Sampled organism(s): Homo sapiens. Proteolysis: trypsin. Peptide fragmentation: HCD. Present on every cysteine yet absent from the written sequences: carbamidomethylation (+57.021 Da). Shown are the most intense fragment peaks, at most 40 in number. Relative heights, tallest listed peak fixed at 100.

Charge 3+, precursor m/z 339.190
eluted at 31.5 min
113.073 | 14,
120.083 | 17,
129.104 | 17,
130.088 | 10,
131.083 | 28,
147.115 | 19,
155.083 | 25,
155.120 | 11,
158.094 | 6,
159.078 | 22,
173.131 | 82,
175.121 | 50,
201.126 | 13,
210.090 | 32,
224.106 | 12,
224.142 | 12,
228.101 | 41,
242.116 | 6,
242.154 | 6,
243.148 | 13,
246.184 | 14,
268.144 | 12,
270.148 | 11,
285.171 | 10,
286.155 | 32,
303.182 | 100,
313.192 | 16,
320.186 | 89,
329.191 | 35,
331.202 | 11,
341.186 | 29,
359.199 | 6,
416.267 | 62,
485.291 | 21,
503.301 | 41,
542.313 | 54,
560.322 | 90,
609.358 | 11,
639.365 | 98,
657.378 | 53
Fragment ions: 175.121: y1, 303.182: y2, 416.267: y3, 503.301: y4, 560.322: y5, 657.378: y6, 329.191: y6++, 159.078: b2, 359.199: b4, 158.094: y1-NH3, 285.171: y2-H2O, 286.155: y2-NH3, 485.291: y4-H2O, 243.148: y4-H2O++, 542.313: y5-H2O, 639.365: y6-H2O, 320.186: y6-H2O++, 228.101: b3-H2O, 341.186: b4-H2O, 131.083: a2, 331.202: a4, 155.083: int PG, 173.131: int SL-CO, 201.126: int SL, 224.106: int PGS-H2O, 242.116: int PGS, 242.154: int LQ
Interpretation: ASSLPGSLQR
Confidence in the match: 0.99
Modifications: none; Theoretical neutral mass: 1014.5458 Da; Matched intensity: 84%; Residues the ladder does not order: A1-S2, S3-L4